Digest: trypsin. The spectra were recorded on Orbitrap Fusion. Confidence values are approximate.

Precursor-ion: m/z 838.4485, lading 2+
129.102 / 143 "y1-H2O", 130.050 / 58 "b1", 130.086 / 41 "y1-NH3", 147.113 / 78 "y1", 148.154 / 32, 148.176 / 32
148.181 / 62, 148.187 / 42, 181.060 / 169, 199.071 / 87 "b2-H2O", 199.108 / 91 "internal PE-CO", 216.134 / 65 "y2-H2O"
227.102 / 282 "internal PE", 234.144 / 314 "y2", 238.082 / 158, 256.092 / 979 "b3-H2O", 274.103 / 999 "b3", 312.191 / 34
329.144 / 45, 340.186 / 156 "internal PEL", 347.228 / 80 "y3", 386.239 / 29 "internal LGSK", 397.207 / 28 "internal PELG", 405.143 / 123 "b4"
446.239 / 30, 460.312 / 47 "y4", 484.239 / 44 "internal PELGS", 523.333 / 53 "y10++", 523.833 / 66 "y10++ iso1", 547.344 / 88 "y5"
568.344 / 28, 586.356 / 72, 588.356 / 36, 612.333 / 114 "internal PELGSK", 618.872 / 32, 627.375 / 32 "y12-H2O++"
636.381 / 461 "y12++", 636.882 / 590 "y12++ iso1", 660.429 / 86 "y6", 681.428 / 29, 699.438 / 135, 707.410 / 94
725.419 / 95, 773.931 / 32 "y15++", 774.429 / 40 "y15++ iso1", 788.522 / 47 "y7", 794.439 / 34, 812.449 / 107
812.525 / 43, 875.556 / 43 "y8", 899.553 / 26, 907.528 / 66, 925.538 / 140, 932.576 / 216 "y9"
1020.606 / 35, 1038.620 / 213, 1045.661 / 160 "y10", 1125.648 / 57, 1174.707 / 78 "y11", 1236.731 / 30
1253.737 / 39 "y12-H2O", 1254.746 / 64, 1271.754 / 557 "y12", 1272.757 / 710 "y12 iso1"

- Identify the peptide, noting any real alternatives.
  (+42.01)-SSGMPELGSKISLISK
Confidence in the match: confident

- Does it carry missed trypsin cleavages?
  1: after K10.

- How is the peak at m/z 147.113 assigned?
  The annotation at m/z 147.113 is y1, which stands for the last residue (K), charge 1+.